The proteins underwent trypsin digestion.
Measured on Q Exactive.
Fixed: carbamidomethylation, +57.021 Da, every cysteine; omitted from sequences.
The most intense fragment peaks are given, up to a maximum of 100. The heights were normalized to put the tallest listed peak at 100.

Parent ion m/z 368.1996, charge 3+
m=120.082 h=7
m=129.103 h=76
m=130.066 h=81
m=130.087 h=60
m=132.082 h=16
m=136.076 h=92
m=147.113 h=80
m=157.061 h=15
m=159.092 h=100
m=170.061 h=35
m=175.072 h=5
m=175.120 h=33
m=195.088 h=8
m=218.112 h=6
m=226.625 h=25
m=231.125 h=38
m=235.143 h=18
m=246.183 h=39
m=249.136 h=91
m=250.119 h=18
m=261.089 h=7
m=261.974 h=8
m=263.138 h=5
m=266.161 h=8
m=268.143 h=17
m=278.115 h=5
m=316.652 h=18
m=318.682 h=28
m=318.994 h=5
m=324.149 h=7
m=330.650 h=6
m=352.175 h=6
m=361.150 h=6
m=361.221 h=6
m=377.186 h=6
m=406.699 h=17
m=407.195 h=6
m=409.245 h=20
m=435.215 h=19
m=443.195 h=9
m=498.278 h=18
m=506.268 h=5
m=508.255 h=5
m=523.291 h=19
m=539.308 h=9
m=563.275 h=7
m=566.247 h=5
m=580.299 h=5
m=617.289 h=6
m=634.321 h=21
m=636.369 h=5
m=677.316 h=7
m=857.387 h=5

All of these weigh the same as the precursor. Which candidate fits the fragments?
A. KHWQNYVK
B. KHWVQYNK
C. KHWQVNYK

A, KHWQNYVK. Series b and y, matched ions: 7 for A, 3 for B and 5 for C.

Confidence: 99%
Peak identities: y1-18 (129.103), y1-17 (130.087), imm. Y (136.076), y1 (147.113), imm. W (159.092), b3-17^2 (218.112), b3^2 (226.625), int YV-28 (235.143), y2 (246.183), b2-17 (249.136), int NY-28 (250.119), int YV (263.138), b2 (266.161), int NY (278.115), y3 (409.245), b3-17 (435.215), y4-17 (506.268), y4 (523.291), b4-17 (563.275), int HWQN (566.247), b4 (580.299), y5-17 (634.321), b5-17 (677.316)